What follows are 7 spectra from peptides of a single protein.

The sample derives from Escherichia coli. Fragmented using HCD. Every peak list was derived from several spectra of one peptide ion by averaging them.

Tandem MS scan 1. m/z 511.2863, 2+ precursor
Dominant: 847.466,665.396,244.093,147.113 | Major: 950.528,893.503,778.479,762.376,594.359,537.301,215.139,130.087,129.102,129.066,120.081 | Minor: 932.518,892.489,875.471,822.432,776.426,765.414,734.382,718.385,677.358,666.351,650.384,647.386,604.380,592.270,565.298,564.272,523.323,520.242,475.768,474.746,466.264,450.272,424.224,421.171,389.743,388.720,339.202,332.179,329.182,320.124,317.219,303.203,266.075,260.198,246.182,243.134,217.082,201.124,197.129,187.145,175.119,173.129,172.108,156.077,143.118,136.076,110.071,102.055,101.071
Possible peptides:
- AGDIAAAIGLK + a sodium ion in place of a proton (+21.982 Da) (site open) | 99%
Peak annotations:
* 101.071 = a2
* 129.066 = b2
* 244.093 = b3
* 339.202 = y3
* 389.743 = y8++
* 475.768 = y10++
* 523.323 = y5
* 594.359 = y6
* 665.396 = y7
* 778.479 = y8
* 893.503 = y9
* 932.518 = y10-H2O
* 950.528 = y10

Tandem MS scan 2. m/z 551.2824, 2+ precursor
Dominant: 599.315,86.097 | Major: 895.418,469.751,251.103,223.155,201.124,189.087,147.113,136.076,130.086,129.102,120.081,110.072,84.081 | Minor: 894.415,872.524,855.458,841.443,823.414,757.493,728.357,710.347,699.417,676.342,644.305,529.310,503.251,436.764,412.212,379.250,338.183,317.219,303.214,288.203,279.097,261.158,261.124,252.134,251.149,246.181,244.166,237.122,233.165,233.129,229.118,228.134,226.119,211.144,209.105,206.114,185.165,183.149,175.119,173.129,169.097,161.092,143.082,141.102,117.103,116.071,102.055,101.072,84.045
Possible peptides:
- YPLEPGSNPK | 99%
Peak annotations:
* 84.045 = Imm-E-H2O
* 84.081 = Imm-K-NH3
* 86.097 = Imm-L/I
* 102.055 = Imm-E
* 129.102 = y1-H2O
* 130.086 = y1-NH3
* 136.076 = Imm-Y
* 147.113 = y1
* 233.129 = a2
* 244.166 = y2
* 261.124 = b2
* 469.751 = y9++
* 503.251 = b4
* 599.315 = y6
* 710.347 = y7-H2O
* 728.357 = y7
* 841.443 = y8

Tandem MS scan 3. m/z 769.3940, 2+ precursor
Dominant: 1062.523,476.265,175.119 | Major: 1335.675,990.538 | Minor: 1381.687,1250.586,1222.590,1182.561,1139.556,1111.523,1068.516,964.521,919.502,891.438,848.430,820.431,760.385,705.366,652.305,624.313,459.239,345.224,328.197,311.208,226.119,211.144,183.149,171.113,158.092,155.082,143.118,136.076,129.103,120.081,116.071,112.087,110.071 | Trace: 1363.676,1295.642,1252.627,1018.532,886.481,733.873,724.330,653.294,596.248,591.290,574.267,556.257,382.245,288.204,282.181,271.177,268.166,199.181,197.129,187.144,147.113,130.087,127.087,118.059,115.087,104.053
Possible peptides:
- AGPLAGYPVVDMGIR with a sodium ion in place of a proton (+21.982 Da); the site is not settled | 99%
Peak annotations:
* 104.053 = Imm-M
* 112.087 = Imm-R-NH3
* 127.087 = int(GP-CO)
* 136.076 = Imm-Y
* 143.118 = int(GI-CO)
* 155.082 = int(GP)
* 158.092 = y1-NH3
* 171.113 = int(GI)
* 175.119 = y1
* 183.149 = int(PL-CO)
* 197.129 = int(PV)
* 211.144 = int(PL)
* 226.119 = b3
* 268.166 = int(GPL)
* 271.177 = y2-NH3
* 282.181 = int(PLA)
* 288.204 = y2
* 328.197 = y3-NH3
* 345.224 = y3
* 459.239 = y4-NH3
* 476.265 = y4
* 591.290 = y11-H2O++
* 596.248 = y5-NH3
* 705.366 = y13++
* 733.873 = y14++
* 760.385 = precursor-H2O++
* 891.438 = y8-NH3
* 1062.523 = b11
* 1111.523 = y10-NH3
* 1182.561 = y11-NH3
* 1222.590 = a13
* 1250.586 = b13
* 1295.642 = y12-NH3
* 1335.675 = a14
* 1363.676 = b14

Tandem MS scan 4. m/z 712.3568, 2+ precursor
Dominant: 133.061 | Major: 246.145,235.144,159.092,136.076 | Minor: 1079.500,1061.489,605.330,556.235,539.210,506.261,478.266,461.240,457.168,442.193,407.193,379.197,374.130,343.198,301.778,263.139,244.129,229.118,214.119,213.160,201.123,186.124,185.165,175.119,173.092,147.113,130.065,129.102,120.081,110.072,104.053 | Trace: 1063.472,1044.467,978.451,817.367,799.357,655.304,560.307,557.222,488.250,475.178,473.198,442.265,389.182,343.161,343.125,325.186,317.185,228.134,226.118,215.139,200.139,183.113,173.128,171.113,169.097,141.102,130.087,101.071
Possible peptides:
- VYSGVVNSGDTVLN | 99%
Peak annotations:
* 133.061 = y1
* 136.076 = Imm-Y
* 173.128 = int(TV-CO)
* 183.113 = int(TV-H2O)
* 185.165 = int(VL-CO)
* 186.124 = int(VN-CO)
* 201.123 = int(TV)
* 213.160 = int(VL)
* 214.119 = int(VN)
* 226.118 = int(SGV-H2O)
* 228.134 = y2-H2O
* 229.118 = y2-NH3
* 235.144 = a2
* 244.129 = int(SGV)
* 246.145 = y2
* 263.139 = b2
* 343.198 = int(SGVV)
* 374.130 = int(NSGD)
* 379.197 = a4
* 389.182 = b4-H2O
* 407.193 = b4
* 478.266 = a5
* 488.250 = b5-H2O
* 506.261 = b5
* 605.330 = b6
* 978.451 = b10
* 1061.489 = b11-H2O
* 1079.500 = b11

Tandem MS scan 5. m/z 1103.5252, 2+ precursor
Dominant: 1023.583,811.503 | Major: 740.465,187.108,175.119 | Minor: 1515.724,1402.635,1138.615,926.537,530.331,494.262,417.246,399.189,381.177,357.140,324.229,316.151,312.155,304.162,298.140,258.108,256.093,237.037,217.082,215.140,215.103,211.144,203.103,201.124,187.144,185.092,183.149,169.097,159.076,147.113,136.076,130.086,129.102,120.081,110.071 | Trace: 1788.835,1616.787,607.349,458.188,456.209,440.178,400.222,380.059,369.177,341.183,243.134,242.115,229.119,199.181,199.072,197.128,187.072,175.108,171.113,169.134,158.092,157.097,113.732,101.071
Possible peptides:
- DVTTGDTLC[Hex]DPDAPIILER | 99%
Peak annotations:
* 158.092 = y1-NH3
* 159.076 = int(TG)
* 169.097 = int(AP)
* 175.108 = int(TT-CO)
* 175.119 = y1
* 183.149 = int(PI-CO)
* 185.092 = int(TT-H2O)
* 187.072 = int(DA)
* 187.108 = a2
* 187.144 = int(TL-CO)
* 197.128 = int(TL-H2O)
* 199.072 = int(DT-H2O)
* 201.124 = int(VT)
* 203.103 = int(TT)
* 211.144 = int(PI)
* 215.103 = b2
* 215.140 = int(TL)
* 217.082 = int(DT)
* 243.134 = int(LE)
* 298.140 = b3-H2O
* 304.162 = y2
* 316.151 = b3
* 324.229 = int(PII)
* 381.177 = int(PDAP)
* 399.189 = b4-H2O
* 400.222 = y3-NH3
* 417.246 = y3
* 456.209 = b5-H2O
* 494.262 = int(PDAPI)
* 530.331 = y4
* 607.349 = int(PDAPII)
* 740.465 = y6
* 811.503 = y7
* 926.537 = y8
* 1023.583 = y9
* 1138.615 = y10

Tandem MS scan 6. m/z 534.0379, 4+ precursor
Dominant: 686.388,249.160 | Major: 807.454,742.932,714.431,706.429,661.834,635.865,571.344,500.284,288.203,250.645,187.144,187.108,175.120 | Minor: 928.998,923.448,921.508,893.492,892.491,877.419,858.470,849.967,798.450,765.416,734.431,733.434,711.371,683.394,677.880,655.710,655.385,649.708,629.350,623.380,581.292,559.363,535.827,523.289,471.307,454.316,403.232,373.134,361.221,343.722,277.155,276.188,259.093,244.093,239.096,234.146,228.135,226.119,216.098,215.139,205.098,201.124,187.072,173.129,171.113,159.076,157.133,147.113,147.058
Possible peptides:
- YLGGEELTEAEIKGALRQR | 99%
Peak annotations:
* 159.076 = int(GE-CO)
* 171.113 = int(LG)
* 175.120 = y1
* 187.072 = int(GE)
* 215.139 = y5+++
* 228.135 = int(LGG)
* 234.146 = y6+++
* 244.093 = int(GGE)
* 249.160 = a2
* 259.093 = int(EE)
* 277.155 = b2
* 373.134 = int(GGEE)
* 471.307 = y8++
* 535.827 = y9++
* 571.344 = y10++
* 635.865 = y11++
* 677.880 = y12-NH3++
* 683.394 = y6-NH3
* 686.388 = y12++
* 742.932 = y13++
* 798.450 = y14-H2O++
* 807.454 = y14++
* 928.998 = y17++

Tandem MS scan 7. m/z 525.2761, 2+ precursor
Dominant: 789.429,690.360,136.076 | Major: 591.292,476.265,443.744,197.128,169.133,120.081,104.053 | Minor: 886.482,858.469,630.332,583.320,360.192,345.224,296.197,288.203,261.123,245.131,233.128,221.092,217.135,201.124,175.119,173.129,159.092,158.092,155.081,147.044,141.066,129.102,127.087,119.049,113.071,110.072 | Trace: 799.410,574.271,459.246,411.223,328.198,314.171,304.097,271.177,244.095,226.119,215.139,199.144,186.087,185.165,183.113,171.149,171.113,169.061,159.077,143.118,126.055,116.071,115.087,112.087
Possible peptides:
- YPVVDMGIR | 99%
Peak annotations:
* 104.053 = Imm-M
* 112.087 = Imm-R-NH3
* 136.076 = Imm-Y
* 143.118 = int(GI-CO)
* 158.092 = y1-NH3
* 169.133 = int(PV-CO)
* 171.113 = int(GI)
* 171.149 = int(VV-CO)
* 175.119 = y1
* 197.128 = int(PV)
* 199.144 = int(VV)
* 233.128 = a2
* 261.123 = b2
* 271.177 = y2-NH3
* 288.203 = y2
* 296.197 = int(PVV)
* 304.097 = int(DMG)
* 314.171 = int(VVD)
* 328.198 = y3-NH3
* 345.224 = y3
* 360.192 = b3
* 411.223 = int(PVVD)
* 443.744 = y8++
* 476.265 = y4
* 591.292 = y5
* 690.360 = y6
* 789.429 = y7
* 886.482 = y8

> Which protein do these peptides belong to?
Elongation factor G (fusA, P0A6M8).

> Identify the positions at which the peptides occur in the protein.
YLGGEELTEAEIKGALRQR (237-255), VYSGVVNSGDTVLN (338-351), AGDIAAAIGLK (379-389), DVTTGDTLCDPDAPIILER (390-408), YPLEPGSNPK (523-532), AGPLAGYPVVDMGIR (563-577), YPVVDMGIR (569-577).

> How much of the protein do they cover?
Of the 704 residues in the protein, the peptides cover 88, or 12%.